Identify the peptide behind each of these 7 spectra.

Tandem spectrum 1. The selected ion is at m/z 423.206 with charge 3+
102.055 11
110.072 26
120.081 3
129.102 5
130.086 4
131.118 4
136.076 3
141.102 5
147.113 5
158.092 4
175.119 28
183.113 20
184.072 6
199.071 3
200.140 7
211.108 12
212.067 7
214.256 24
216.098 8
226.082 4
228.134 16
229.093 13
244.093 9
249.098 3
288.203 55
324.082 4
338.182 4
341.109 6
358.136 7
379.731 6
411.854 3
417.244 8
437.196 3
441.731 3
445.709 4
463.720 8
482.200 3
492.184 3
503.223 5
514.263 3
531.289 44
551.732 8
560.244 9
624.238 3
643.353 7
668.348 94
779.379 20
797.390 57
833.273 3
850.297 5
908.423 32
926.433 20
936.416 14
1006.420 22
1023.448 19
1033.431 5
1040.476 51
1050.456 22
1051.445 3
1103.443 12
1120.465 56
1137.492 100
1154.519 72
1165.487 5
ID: LNNEEHNELR (secure)
Fragment ions:
y9-NH3: 1137.492
y5: 668.348
y9: 1154.519
y6: 797.390
y2: 288.203
y8: 1040.476
y4: 531.289
y7-H2O: 908.423
y1: 175.119
immonium H: 110.072
y7: 926.433
y6-H2O: 779.379
y8-NH3: 1023.448
b2: 228.134
internal-NN: 229.093
b2-NH3: 211.108
immonium E: 102.055
internal-NE: 244.093
y3: 417.244
internal-NE-CO: 216.098
y7++: 463.720
a2: 200.140
internal-NNE: 358.136
y1-NH3: 158.092
internal-NE-H2O: 226.082
y4-NH3: 514.263

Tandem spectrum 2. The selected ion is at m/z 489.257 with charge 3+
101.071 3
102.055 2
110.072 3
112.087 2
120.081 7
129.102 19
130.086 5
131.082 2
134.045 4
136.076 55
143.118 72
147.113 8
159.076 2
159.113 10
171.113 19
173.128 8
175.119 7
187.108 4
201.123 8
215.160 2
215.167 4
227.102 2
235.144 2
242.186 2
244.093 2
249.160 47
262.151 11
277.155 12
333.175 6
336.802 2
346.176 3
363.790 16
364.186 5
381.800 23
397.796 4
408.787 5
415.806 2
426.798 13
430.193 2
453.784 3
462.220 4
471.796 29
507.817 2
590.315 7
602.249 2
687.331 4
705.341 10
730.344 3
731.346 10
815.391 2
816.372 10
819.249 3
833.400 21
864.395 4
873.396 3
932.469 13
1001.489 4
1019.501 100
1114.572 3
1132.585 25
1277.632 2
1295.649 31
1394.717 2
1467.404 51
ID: AVYISVQDKEGEK (secure)
Fragment ions:
y9: 1019.501
a2: 143.118
immonium Y: 136.076
internal-YI-CO: 249.160
y11: 1295.649
y10: 1132.585
y7: 833.400
y1-H2O: 129.102
b2: 171.113
y8: 932.469
internal-YI: 277.155
internal-SV-CO: 159.113
y7-NH3: 816.372
y6: 705.341
internal-IS: 201.123
y1: 147.113
internal-IS-CO: 173.128
y5: 590.315
y3: 333.175
y1-NH3: 130.086
internal-YIS: 364.186
y6-H2O: 687.331
y4: 462.220
y9-H2O: 1001.489
internal-SV: 187.108
internal-YIS-H2O: 346.176
immonium Q: 101.071
y10-H2O: 1114.572
y7-H2O: 815.391
immonium E: 102.055
y11-H2O: 1277.632
internal-SVQD: 430.193
y12: 1394.717
internal-QD: 244.093

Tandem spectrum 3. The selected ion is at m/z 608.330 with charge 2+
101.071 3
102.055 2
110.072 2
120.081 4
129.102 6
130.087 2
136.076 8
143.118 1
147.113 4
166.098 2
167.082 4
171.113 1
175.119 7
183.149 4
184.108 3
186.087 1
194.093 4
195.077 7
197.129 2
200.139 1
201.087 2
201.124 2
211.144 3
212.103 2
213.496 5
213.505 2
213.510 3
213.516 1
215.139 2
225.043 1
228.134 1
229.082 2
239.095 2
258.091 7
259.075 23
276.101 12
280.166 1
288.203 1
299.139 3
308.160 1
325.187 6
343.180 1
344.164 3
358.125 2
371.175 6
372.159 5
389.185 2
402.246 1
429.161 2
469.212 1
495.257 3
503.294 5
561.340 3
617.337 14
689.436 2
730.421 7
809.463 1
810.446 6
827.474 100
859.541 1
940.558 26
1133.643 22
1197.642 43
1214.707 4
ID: QM[+15.9949]LPLNTNIR (secure)
Fragment ions:
y7: 827.474
y8: 940.558
b2-NH3: 259.075
y5: 617.337
b2: 276.101
b2-H2O: 258.091
y1: 175.119
y6: 730.421
b3-H2O: 371.175
y7-NH3: 810.446
b3-CH4SO: 325.187
y4: 503.294
b3-NH3: 372.159
internal-LP-CO: 183.149
internal-LP: 211.144
a1: 101.071
b2-CH4SO: 212.103
b3: 389.185
b4-NH3: 469.212
y2: 288.203
y7-H2O: 809.463
internal-LN-CO: 200.139
internal-LN: 228.134
y3: 402.246

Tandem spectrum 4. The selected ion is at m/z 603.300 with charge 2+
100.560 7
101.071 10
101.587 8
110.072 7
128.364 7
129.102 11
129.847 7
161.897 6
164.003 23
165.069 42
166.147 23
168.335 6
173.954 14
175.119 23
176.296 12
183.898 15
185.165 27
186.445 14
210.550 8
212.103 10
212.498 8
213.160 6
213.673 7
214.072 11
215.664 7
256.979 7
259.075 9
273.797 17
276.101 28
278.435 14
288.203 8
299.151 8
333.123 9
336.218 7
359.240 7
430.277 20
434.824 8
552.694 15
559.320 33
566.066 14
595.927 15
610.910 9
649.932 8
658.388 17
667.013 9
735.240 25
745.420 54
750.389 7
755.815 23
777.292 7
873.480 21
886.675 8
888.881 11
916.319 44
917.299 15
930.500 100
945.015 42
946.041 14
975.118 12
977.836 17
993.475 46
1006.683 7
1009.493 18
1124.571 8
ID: M[+15.9949]QGQSVEAALR (secure)
Fragment ions:
y9: 930.500
y7: 745.420
y5: 559.320
b2: 276.101
y1: 175.119
y8: 873.480
y4: 430.277
y6: 658.388
immonium Q: 101.071
b2-CH4SO: 212.103
b3: 333.123
b2-NH3: 259.075
y2: 288.203
y3: 359.240

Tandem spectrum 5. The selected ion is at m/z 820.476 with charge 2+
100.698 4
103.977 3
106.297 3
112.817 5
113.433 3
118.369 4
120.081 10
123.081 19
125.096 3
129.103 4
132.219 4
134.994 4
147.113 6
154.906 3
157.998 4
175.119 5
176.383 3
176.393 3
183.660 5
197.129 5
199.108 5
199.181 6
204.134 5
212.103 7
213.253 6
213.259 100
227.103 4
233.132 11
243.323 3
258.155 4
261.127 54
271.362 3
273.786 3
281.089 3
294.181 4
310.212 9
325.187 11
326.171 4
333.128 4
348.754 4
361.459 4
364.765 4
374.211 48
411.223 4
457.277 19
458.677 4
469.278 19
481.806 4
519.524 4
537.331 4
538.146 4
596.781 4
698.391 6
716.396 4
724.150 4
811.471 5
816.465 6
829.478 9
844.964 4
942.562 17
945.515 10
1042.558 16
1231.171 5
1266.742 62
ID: M[+15.9949]LLPNILLTGTPGVGK (secure)
Fragment ions:
y13: 1266.742
b2: 261.127
b3: 374.211
y5: 457.277
y10: 942.562
internal-LPN: 325.187
a2: 233.132
b3-CH4SO: 310.212
y9: 829.478
b6: 698.391
y1: 147.113
b2-CH4SO: 197.129
y2: 204.134
b7: 811.471
y1-H2O: 129.103
y8: 716.396

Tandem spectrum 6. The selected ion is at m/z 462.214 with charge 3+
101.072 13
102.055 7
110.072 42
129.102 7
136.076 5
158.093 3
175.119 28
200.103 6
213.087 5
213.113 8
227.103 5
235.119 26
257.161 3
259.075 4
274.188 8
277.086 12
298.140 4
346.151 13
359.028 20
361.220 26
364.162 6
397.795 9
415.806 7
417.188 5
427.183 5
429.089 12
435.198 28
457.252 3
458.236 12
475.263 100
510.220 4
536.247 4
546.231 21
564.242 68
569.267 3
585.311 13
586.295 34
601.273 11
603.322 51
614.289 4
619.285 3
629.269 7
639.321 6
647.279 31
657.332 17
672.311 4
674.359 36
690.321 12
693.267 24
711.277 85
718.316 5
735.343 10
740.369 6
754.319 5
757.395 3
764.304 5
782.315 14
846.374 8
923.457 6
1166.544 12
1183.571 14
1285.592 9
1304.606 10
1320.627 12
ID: HPEAEM[+15.9949]AQNSVR (secure)
Fragment ions:
y4: 475.263
b6: 711.277
b5: 564.242
y5: 603.322
immonium H: 110.072
y6: 674.359
y5-NH3: 586.295
b6-CH4SO: 647.279
b4: 435.198
y1: 175.119
y3: 361.220
b2: 235.119
b6-H2O: 693.267
b5-H2O: 546.231
y6-NH3: 657.332
b7: 782.315
y11-CH4SO: 1183.571
y5-H2O: 585.311
b3-H2O: 346.151
immonium Q: 101.072
internal-EM[+15.9949]: 277.086
y4-NH3: 458.236
b8-CH4SO: 846.374
y2: 274.188
immonium E: 102.055
b3: 364.162
internal-AQ: 200.103
internal-PEAE: 427.183
b7-CH4SO: 718.316
b7-H2O: 764.304
b4-H2O: 417.188
internal-PE: 227.103
a7: 754.319
internal-PEA: 298.140
a5: 536.247
internal-EM[+15.9949]-H2O: 259.075
y1-NH3: 158.093
y2-NH3: 257.161
y7-CH4SO: 757.395
y4-H2O: 457.252

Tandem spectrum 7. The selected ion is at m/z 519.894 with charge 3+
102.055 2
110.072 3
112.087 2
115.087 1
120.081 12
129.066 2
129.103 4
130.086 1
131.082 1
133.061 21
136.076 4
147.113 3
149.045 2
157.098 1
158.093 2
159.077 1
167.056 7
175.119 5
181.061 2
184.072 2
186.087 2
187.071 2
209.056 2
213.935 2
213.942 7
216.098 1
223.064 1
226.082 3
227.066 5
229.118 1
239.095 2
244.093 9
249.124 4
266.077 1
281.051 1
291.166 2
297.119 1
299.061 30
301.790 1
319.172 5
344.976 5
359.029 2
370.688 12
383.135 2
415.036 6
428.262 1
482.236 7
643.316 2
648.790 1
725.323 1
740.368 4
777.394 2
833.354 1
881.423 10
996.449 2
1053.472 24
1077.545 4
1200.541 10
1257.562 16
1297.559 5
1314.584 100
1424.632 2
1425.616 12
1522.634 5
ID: DQGGFGDRNEYGSR (secure)
Fragment ions:
y12: 1314.584
y9: 1053.472
y11: 1257.562
immonium F: 120.081
y13-NH3: 1425.616
y7: 881.423
y10: 1200.541
b2: 244.093
y4: 482.236
b2-NH3: 227.066
y12-NH3: 1297.559
y3: 319.172
y1: 175.119
immonium Y: 136.076
b2-H2O: 226.082
y13-H2O: 1424.632
y8: 996.449
immonium E: 102.055
y1-NH3: 158.093
internal-QG: 186.087
immonium R-NH3: 112.087
a2: 216.098
y6: 725.323
b8: 833.354
y12-H2O++: 648.790

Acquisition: The sample material stems from Homo sapiens. Proteins were cut into peptides with trypsin. Instrument used: Q Exactive HF. Note that fragments of known charge are reported as if singly charged.